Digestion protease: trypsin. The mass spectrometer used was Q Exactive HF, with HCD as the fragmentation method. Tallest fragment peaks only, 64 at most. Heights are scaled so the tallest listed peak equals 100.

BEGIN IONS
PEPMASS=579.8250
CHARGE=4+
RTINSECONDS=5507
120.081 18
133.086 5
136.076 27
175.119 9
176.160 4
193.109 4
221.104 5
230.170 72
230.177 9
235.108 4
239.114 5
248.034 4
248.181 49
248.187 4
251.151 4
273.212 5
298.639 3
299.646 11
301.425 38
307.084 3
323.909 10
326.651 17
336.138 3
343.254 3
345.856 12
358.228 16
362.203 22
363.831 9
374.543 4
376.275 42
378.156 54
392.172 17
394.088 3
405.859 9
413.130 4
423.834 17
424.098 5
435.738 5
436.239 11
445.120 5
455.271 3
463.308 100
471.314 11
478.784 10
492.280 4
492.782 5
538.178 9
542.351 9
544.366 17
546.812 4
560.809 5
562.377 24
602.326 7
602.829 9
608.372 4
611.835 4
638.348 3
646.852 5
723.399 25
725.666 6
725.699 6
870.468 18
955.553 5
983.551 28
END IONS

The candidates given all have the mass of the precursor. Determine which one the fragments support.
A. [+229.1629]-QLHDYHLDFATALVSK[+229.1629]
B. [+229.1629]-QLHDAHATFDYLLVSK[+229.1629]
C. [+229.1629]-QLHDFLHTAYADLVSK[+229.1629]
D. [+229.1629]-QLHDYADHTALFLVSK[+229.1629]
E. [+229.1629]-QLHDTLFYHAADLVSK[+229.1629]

C, [+229.1629]-QLHDFLHTAYADLVSK[+229.1629]. Matched fragment ions of the b and y series: 8 for A, 8 for B, 14 for C, 8 for D and 8 for E.

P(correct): 0.99
Marked peaks: 120.081 is immonium F; 136.076 is immonium Y; 221.104 is int HT-H2O; 230.170 is cleaved tag; 235.108 is int AY; 239.114 is int HT; 251.151 is int LH; 358.228 is b1; 362.203 is b4++; 376.275 is y1; 435.738 is b5++; 463.308 is y2; 471.314 is b2; 492.280 is b6++; 544.366 is y3-H2O; 560.809 is b7++; 562.377 is y3; 602.326 is b8-H2O++; 602.829 is b8-H2O++ 13C; 608.372 is b3; 646.852 is b9++; 723.399 is b4; 870.468 is b5; 955.553 is a6; 983.551 is b6